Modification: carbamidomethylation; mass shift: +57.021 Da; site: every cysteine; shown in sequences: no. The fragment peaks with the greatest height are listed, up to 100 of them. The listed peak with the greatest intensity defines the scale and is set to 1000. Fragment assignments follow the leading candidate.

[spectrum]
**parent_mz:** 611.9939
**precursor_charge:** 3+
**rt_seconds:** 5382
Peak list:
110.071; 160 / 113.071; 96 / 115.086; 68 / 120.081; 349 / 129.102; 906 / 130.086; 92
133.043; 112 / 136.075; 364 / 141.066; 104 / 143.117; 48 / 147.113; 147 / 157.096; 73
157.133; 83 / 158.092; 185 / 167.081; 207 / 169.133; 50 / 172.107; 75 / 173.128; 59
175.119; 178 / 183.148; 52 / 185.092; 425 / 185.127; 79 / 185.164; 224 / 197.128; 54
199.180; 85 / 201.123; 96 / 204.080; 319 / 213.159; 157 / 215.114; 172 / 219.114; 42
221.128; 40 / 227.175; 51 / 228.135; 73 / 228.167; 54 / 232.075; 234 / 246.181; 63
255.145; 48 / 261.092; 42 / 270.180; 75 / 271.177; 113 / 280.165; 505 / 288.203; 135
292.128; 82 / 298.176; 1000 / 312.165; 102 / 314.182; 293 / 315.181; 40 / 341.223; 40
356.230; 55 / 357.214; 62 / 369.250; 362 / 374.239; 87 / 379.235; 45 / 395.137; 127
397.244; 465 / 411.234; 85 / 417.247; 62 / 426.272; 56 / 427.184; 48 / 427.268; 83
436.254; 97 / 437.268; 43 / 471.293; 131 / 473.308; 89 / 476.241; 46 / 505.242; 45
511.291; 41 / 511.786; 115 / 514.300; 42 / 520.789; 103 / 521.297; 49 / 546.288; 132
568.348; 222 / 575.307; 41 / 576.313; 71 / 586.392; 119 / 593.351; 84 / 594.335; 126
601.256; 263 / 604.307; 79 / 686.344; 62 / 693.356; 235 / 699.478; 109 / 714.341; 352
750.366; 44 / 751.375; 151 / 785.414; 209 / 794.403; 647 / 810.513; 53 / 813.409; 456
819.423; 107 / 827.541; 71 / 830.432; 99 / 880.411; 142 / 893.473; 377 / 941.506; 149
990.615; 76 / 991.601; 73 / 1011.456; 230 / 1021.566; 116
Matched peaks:
y1 +R 175.119
y2 +L 288.203
y3 +E 417.247
y4 +E 546.288
y5 +F 693.356
y6 +T 794.403
y7 +V 893.473
y8 +K 1021.566
y8++ 511.291
b5 601.256
b6 +I 714.341
b7 +V 813.409
b8 +K 941.506
b9++ +V 520.789
b14++ 830.432
y1-NH3 158.092
y2-NH3 271.177
b5-H2O++ 292.128
b9-H2O++ 511.786
a6 686.344
a7 785.414
Imm-F 120.081
Best candidate: EGREEIVKVTFEELR
Conf.: very strong, 99%
Modified residues: none
Monoisotopic mass: 1832.9632 Da
Precursor error: -1.8 ppm
Intensity explained: 29%
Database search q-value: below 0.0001
Protein: Acetoacetyl-CoA synthetase (Aacs, Q9D2R0)
Protein's organism: Mus musculus
Observed mass: 1832.960 Da
Order not shown by the fragments: E1-E5
Likely co-fragmented peptide: CAYQILVQVK, charge 2, m/z 611.34; its peaks: y1 147.113, b2 232.075, y2 246.181, y3 374.239, b3 395.137, y4 473.308, y5 586.392, y6 699.478

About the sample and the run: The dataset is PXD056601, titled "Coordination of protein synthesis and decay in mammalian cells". The biological material was derived from Mus musculus. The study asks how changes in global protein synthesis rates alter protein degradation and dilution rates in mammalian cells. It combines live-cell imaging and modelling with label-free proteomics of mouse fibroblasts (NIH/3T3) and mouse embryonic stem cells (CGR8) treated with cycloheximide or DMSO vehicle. Protein digestion was performed with trypsin. The spectra come from Orbitrap Exploris 480, and fragmentation was by HCD.